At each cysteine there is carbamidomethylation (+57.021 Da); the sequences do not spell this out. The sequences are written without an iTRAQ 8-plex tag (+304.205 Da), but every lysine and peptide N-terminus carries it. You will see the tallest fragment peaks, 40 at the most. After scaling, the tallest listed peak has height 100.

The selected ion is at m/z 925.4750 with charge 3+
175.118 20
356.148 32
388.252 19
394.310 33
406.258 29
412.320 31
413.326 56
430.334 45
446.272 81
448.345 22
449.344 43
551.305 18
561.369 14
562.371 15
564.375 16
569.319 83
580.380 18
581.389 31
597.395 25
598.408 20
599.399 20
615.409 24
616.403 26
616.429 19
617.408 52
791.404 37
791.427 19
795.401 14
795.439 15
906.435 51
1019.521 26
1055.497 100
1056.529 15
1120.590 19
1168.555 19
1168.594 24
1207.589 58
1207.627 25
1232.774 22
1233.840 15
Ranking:
1. TYPEEMIQTGISTIDVMN[Deamidated]SIAR (probable, 90%)
Modified residues: deamidation on N18
Calculated mass: 2773.3821 Da
Precursor mass error: +7.6 ppm
Backbone bonds with an ion: 10 of 21
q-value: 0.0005
Residues whose order the peaks leave open: P3-M6, Q8-I11, S12-T13, V16-N18, S19-A21
Peaks accounted for: b6 (1055.50); b2 (569.32); y4 (446.27); y11 (1207.59); y8 (906.44); y7 (791.40); b1 (406.26); y9 (1019.52); b7 (1168.59); y1 (175.12); b2-H2O (551.31); y15-NH3^2 (795.40)

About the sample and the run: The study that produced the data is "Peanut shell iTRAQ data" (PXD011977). Species sampled: Arachis hypogaea. iTRAQ-labelled peptides pooled, fractionated by high-pH (pH 9.8) reversed-phase HPLC on a Prominence system, fractions analysed on a TripleTOF 5600. Cleaved with trypsin. The peptides were measured on TripleTOF 5600.